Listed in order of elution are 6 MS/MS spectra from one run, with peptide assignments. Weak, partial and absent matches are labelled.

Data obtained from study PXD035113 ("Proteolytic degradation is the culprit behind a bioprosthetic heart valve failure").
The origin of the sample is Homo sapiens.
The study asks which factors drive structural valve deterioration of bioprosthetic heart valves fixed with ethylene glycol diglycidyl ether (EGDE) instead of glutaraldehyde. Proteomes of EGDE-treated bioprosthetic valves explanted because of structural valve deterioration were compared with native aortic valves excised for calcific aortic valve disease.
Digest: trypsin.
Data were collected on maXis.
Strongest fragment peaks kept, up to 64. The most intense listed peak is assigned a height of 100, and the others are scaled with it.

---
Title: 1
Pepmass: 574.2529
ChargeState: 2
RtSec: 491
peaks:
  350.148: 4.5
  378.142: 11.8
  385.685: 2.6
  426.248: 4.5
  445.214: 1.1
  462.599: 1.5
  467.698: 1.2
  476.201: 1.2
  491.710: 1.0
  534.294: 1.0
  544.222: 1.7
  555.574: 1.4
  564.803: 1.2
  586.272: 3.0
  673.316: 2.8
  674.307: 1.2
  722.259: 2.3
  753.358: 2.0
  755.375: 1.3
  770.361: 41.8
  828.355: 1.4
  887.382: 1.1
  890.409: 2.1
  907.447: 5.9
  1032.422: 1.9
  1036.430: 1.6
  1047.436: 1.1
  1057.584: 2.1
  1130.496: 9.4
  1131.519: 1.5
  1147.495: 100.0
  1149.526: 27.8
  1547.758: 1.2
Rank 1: SC(cam)VTNPC(cam)GPR, long shot, 30% / SC(cam)VTNC(cam)PGPR, long shot, 20%
These differ by one swap of neighbours.
What each peak is, assuming the first: 1147.495 parent; 586.272 y5; 544.222 b5-18

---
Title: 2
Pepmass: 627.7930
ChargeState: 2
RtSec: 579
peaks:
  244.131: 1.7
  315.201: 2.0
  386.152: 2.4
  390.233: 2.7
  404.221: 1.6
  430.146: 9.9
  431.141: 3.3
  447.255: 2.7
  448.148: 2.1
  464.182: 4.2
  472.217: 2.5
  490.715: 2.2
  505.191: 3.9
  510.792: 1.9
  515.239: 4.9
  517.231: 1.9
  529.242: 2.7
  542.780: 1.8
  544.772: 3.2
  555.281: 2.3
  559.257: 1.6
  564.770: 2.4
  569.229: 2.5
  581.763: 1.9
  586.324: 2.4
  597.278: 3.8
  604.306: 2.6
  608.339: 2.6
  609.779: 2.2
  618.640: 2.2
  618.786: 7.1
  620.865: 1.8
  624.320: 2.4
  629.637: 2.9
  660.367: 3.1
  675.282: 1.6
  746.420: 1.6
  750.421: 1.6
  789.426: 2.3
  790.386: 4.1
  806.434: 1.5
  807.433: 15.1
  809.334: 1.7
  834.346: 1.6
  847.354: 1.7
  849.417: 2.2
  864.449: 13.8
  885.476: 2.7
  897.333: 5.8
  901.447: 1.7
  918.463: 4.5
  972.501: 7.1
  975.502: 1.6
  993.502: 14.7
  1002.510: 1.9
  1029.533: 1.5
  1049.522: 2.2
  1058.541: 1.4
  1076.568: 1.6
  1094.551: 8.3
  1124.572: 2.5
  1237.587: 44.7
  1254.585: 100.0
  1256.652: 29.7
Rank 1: C(cam)TEGFNVDK(cam)K, toss-up, 45% / C(cam)TE(cam)GFNVDKK, long shot, 20% / C(cam)TEGFNVD(cam)KK, long shot, 10%
Localization is not certain.
What each peak is, assuming the first: 807.433 y6; 993.502 y8; 864.449 y7; 1094.551 y9; 618.786 parent-18(2+); 660.367 y5; 447.255 y3; 789.426 y6-18; 448.148 b4; 315.201 y2-17; 404.221 y6(2+)

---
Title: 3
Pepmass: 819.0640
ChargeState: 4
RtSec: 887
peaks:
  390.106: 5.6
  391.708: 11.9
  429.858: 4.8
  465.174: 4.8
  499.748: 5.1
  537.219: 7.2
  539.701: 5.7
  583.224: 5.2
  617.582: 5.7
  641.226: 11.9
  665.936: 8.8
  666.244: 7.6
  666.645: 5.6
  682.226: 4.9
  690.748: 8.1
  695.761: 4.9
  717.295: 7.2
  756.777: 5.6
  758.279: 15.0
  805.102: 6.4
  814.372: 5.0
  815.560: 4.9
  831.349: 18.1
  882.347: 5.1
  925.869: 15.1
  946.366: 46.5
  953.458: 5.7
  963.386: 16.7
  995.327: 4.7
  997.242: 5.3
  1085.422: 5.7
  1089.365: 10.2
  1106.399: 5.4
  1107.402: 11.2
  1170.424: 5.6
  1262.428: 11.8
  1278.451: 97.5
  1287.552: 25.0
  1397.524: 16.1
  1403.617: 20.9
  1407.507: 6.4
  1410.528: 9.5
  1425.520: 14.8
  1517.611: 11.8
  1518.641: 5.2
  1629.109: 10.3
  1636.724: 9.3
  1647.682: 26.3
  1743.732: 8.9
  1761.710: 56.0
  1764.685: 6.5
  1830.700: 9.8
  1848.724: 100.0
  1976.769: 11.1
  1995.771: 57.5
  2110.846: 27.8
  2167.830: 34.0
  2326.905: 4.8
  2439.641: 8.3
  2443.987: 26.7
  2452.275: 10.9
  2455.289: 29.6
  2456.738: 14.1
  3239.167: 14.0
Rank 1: LRC(cam)N(deam)GDNDC(cam)GDFSDEDDC(cam)ESEPRPPC(cam)R, likely, 80%
What each peak is: 1848.724 y15; 1278.451 b11; 1995.771 y16; 1761.710 y14; 946.366 b8; 2167.830 y18; 2110.846 y17; 1287.552 y10; 831.349 b7; 1397.524 a12; 1425.520 b12; 391.708 y6(2+); 1517.611 y12; 1089.365 b9-17; 1830.700 y15-18; 665.936 y16(3+); 717.295 b6; 1407.507 b12-18; 756.777 b13(2+); 390.106 int(NDC(cam)); 1106.399 b9; 499.748 y8(2+); 465.174 b8-17(2+); 429.858 y10(3+)

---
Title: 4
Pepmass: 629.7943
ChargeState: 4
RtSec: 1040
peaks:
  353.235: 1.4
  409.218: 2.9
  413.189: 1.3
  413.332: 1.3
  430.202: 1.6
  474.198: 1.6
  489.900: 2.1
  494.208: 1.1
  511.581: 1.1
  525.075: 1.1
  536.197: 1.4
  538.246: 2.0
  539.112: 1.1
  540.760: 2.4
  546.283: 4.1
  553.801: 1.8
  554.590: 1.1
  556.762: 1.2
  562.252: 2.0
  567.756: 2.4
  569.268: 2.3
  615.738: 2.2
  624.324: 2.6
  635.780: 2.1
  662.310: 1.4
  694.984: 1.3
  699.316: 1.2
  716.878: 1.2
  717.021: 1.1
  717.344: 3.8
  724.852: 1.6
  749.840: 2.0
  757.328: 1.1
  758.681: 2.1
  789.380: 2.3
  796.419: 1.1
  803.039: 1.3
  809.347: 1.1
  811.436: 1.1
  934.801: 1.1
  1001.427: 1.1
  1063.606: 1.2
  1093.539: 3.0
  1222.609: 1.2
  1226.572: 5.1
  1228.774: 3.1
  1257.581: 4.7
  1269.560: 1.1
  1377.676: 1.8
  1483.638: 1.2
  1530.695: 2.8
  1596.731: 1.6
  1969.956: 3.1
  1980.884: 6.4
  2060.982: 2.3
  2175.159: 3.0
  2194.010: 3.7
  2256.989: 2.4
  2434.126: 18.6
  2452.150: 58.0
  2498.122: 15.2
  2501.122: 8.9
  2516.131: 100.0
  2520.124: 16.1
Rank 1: LENDRQQTHM(ox)LDVMQDHFSR, toss-up, 50%
What each peak is: 2516.131 parent; 546.283 y4; 409.218 y3; 567.756 y9(2+); 2256.989 y18-17; 758.681 y18(3+); 1596.731 b13; 757.328 y12-18(2+); 1269.560 b10

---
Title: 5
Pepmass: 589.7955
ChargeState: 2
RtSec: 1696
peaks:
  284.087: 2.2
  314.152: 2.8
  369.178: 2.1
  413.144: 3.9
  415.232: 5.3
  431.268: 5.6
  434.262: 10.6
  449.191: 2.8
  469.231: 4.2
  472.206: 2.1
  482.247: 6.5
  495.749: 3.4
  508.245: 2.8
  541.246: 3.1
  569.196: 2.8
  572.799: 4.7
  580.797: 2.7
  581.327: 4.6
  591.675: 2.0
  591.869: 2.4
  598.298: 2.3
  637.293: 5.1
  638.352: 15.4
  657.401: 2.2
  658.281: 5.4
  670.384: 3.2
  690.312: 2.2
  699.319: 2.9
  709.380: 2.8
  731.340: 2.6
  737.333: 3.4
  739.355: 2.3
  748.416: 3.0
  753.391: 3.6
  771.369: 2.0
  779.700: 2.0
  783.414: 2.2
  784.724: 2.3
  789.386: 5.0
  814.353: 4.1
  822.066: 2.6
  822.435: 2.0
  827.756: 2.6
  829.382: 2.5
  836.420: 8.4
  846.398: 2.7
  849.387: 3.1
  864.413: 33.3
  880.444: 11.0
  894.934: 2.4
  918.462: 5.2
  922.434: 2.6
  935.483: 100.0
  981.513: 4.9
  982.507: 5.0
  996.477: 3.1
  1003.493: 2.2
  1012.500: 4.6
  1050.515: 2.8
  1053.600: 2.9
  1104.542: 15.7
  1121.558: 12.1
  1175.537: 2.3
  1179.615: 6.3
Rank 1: GWVT(-h2o)DGFSSLK, likely, 80% / GWVTD(-h2o)GFSSLK, long shot, 10%
Localization is not certain.
What each peak is, assuming the first: 935.483 y9; 1104.542 y10-17; 638.352 y6; 1121.558 y10; 434.262 y4; 836.420 y8; 918.462 y9-17; 581.327 y5; 814.353 b8-18; 753.391 y7; 541.246 b5; 580.797 parent-18(2+)

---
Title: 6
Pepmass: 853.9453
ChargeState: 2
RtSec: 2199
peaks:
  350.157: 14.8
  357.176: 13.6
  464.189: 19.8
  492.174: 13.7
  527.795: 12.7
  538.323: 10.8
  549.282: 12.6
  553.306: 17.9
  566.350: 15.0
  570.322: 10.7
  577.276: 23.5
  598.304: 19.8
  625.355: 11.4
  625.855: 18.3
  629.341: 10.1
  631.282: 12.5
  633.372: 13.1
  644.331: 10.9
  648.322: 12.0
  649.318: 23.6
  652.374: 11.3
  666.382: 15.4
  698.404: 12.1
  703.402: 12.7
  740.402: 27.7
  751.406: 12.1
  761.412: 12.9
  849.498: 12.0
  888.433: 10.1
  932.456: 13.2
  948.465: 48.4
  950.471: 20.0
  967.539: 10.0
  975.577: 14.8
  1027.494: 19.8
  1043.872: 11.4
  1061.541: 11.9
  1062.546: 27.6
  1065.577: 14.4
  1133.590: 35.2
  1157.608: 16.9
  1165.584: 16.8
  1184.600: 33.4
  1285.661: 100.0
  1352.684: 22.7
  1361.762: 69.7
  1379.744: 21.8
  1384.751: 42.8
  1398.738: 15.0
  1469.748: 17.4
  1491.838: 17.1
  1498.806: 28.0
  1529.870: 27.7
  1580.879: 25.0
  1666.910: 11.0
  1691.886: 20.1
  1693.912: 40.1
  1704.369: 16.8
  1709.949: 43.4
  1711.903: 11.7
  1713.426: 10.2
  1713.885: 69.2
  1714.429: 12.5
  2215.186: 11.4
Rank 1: unassigned